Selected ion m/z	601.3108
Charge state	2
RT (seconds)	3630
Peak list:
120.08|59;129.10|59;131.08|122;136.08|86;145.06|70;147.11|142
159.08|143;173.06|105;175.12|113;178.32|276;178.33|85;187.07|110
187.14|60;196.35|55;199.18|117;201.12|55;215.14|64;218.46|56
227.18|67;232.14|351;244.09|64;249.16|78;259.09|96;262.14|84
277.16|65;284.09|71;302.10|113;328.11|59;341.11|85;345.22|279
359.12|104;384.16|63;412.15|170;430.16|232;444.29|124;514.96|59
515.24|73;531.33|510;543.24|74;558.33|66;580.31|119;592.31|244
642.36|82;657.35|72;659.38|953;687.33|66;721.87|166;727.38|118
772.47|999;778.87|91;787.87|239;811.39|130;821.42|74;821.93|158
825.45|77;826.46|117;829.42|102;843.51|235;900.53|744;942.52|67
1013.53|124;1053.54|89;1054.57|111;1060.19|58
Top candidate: DGEGALQSVLGR
Match confidence: confident, 99%
Elemental formula: C49H84N16O19
Calculated monoisotopic mass: 1200.6099 Da
Precursor error: -2.3 ppm
Cleavages seen: 10 of 11
Measured neutral mass: 1200.607 Da
Annotation: {"y1": 175.12, "y2": 232.14, "y3": 345.22, "y4": 444.29, "y5": 531.33, "y6": 659.38, "y7": 772.47, "y8": 843.51, "y9": 900.53, "b2": 173.06, "b3": 302.10, "b4": 359.12, "b5": 430.16, "b6": 543.24, "y6-NH3": 642.36, "b3-H2O": 284.09, "b4-H2O": 341.11, "b5-H2O": 412.15, "a2": 145.06, "a6": 515.24, "parent-H2O 2+": 592.31, "internal-GE-CO": 159.08, "internal-GE": 187.07, "internal-GEG": 244.09}

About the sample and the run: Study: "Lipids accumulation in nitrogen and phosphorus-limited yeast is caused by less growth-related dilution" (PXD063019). Species listed for the study: Yarrowia lipolytica and Rhodotorula toruloides. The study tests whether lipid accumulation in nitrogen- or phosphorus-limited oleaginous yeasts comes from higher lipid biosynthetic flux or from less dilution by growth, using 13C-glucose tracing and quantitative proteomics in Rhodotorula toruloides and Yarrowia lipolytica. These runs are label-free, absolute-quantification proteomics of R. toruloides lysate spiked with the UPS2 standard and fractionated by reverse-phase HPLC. Proteins were subjected to digestion with trypsin. Fragment ions were generated by HCD.